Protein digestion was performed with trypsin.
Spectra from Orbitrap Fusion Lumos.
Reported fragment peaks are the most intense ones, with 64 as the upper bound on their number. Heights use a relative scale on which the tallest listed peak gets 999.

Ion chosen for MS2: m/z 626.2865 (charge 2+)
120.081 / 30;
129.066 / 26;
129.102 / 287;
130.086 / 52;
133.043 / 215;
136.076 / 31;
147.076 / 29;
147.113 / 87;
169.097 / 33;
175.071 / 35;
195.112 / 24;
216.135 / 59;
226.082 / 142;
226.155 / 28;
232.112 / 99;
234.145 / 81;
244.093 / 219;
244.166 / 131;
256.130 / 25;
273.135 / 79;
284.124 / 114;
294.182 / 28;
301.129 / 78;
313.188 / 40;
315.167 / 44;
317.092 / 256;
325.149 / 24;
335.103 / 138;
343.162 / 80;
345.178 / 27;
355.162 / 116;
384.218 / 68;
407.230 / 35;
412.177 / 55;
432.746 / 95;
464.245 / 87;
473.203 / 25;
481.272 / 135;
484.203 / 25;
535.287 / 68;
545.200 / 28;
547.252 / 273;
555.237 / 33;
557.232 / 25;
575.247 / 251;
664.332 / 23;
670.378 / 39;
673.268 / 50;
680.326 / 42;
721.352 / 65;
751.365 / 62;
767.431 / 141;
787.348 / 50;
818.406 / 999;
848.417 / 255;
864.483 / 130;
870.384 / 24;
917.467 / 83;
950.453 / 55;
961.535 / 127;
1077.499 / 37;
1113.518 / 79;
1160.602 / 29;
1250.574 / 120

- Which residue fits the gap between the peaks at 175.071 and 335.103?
  Between the peaks lies a gap of 160.032, matching cysteine (C) with carbamidomethylation, for which the residue mass is 160.031.

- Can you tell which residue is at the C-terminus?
  Lysine [K].

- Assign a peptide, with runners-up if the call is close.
  SSC[Carbamidomethyl]VPGEAGYPK (99%)

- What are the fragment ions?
  147.113 [y(1)] | 244.166 [y(2)] | 407.230 [y(3)] | 464.245 [y(4)] | 535.287 [y(5)] | 664.332 [y(6)] | 721.352 [y(7)] | 818.406 [y(8)] | 917.467 [y(9)] | 1077.499 [y(10)] | 175.071 [b(2)] | 335.103 [b(3)] | 129.102 [y(1)-H2O] | 130.086 [y(1)-NH3] | 226.155 [y(2)-H2O] | 317.092 [b(3)-H2O] | 147.076 [a(2)] | 284.124 [internal-PGE] | 355.162 [internal-PGEA] | 575.247 [internal-PGEAGY] | 133.043 [C(cam) immonium] | 136.076 [Y immonium]
Likely interfering peptide: KYPPPPISPEK/2 at m/z 626.85, with 670.378 [y(6)] | 767.431 [y(7)] | 864.483 [y(8)] | 961.535 [y(9)]